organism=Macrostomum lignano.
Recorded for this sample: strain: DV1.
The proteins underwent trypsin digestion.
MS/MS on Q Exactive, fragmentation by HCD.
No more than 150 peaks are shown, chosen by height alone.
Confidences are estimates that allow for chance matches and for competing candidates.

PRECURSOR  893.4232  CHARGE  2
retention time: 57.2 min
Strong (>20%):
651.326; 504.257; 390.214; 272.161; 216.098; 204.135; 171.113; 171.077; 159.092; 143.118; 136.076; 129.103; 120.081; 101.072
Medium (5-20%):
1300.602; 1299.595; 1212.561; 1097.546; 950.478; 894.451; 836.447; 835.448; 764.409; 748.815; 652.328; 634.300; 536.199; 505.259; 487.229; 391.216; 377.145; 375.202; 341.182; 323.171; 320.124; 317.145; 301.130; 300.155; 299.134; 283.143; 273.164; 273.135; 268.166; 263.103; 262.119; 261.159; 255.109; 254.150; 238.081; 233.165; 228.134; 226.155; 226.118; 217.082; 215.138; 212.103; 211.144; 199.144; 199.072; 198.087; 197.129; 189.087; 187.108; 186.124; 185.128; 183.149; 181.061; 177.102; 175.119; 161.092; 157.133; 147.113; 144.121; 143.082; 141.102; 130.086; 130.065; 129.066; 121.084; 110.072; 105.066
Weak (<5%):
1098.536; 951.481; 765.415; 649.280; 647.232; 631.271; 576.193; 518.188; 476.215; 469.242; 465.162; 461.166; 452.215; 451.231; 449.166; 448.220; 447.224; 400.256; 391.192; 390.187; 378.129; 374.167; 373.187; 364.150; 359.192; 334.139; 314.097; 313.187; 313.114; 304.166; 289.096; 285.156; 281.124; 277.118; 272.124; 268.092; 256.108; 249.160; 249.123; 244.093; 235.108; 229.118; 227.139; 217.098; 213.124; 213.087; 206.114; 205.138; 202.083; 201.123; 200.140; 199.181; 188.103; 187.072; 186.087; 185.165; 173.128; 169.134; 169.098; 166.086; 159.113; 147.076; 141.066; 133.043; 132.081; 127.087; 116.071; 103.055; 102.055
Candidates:
1. GITSQSDFDALFNWGK (near certain, 99%)
Modified residues: none | Molecular formula: C81H116N20O26 | Monoisotopic mass: 1784.8370 Da | Mass error: -2.9 ppm | Share of listed intensity explained: 69% | Backbone bonds with an ion: 14 of 15 | Precursor neutral mass: 1784.832 Da
Marked peaks: 101.072 -> imm Q, 120.081 -> imm F, 121.084 -> imm F 13C, 129.103 -> y1-H2O+, 130.086 -> y1-NH3+, 143.118 -> a2+, 144.121 -> a2+ 13C, 147.113 -> y1+, 157.133 -> internal AL-CO, 159.092 -> imm W, 161.092 -> internal TS-CO, 171.077 -> internal TS-H2O, 171.113 -> b2+, 185.128 -> internal AL, 186.124 -> y2-H2O+, 187.072 -> internal DA, 187.108 -> y2-NH3+, 188.103 -> internal SQ-CO, 189.087 -> internal TS, 197.129 -> internal IT-H2O, 198.087 -> internal SQ-H2O, 204.135 -> y2+, 205.138 -> y2+ 13C, 215.138 -> internal IT, 216.098 -> internal SQ, 233.165 -> internal LF-CO, 235.108 -> internal DF-CO, 254.150 -> b3-H2O+, 261.159 -> internal LF, 262.119 -> internal FN, 263.103 -> internal DF, 272.161 -> b3+, 273.135 -> internal NW-CO, 273.164 -> b3+ 13C, 299.134 -> internal TSQ-H2O, 300.155 -> internal DAL, 301.130 -> internal NW, 317.145 -> internal TSQ, 334.139 -> internal FDA, 341.182 -> b4-H2O+, 359.192 -> b4+, 373.187 -> y3-NH3+, 375.202 -> internal LFN, 378.129 -> internal DFD, 390.214 -> y3+, 391.216 -> y3+ 13C, 447.224 -> internal FDAL, 449.166 -> internal DFDA, 465.162 -> internal SDFD, 469.242 -> b5-H2O+, 487.229 -> y4-NH3+, 504.257 -> y4+, 505.259 -> y4+ 13C, 634.300 -> y5-NH3+, 651.326 -> y5+, 652.328 -> y5+ 13C, 764.409 -> y6+, 765.415 -> y6+ 13C, 835.448 -> y7+, 836.447 -> y7+ 13C, 950.478 -> y8+, 951.481 -> y8+ 13C, 1097.546 -> y9+, 1212.561 -> y10+, 1299.595 -> y11+, 1300.602 -> y11+ 13C